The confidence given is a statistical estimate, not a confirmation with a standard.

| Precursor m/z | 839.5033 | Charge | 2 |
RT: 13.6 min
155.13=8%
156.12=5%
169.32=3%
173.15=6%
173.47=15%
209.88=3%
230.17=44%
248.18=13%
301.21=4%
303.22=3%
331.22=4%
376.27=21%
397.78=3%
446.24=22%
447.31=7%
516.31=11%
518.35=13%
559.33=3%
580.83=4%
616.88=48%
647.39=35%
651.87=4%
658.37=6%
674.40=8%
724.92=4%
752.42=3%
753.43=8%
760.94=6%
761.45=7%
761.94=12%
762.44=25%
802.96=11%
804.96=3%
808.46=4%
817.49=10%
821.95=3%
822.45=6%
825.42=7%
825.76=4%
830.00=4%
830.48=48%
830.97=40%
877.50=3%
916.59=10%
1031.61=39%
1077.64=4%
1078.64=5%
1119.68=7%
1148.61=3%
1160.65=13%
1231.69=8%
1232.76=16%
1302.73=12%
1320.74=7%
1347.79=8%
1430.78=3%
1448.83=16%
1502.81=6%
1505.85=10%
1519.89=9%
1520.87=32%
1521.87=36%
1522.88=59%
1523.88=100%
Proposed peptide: (+229.16)-TDLK(+229.16)DEAAK(+229.16)
Reliability: secure, 99%
Modifications: a TMT 6/10/11-plex tag on the N-terminus, a TMT 6/10/11-plex tag on K4 and a TMT 6/10/11-plex tag on K9
Chemical formula: C65[13C]12H131N14[15N]3O23
Precursor mass error: +0.2 ppm
Matched intensity: 38%
Source protein: Oligopeptide transporter protein (CTHT_0074600, G0SI59)
Observed mass: 1676.992 Da
Fragment matches:
m/z 376.27: y1
m/z 447.31: y2
m/z 518.35: y3
m/z 647.39: y4
m/z 1119.68: y6
m/z 1232.76: y7
m/z 616.88: y7 2+
m/z 1347.79: y8
m/z 674.40: y8 2+
m/z 331.22: b1
m/z 446.24: b2
m/z 559.33: b3
m/z 916.59: b4
m/z 1031.61: b5
m/z 516.31: b5 2+
m/z 1160.65: b6
m/z 580.83: b6 2+
m/z 1231.69: b7
m/z 1302.73: b8
m/z 651.87: b8 2+
m/z 303.22: a1
m/z 230.17: whole tag

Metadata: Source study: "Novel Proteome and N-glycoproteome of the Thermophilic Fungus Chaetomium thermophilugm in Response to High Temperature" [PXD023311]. The sample was obtained from Thermochaetoides thermophila. Recorded for this sample: strain: CGMCC 3.17990; material: mycelium; medium: CCM medium; time: 3 days growth; temperature: 30, 50 and 55 °C mixed in one TMT set; fraction: 12. enzyme=trypsin. Instrument = Q Exactive Plus; fragmentation = HCD.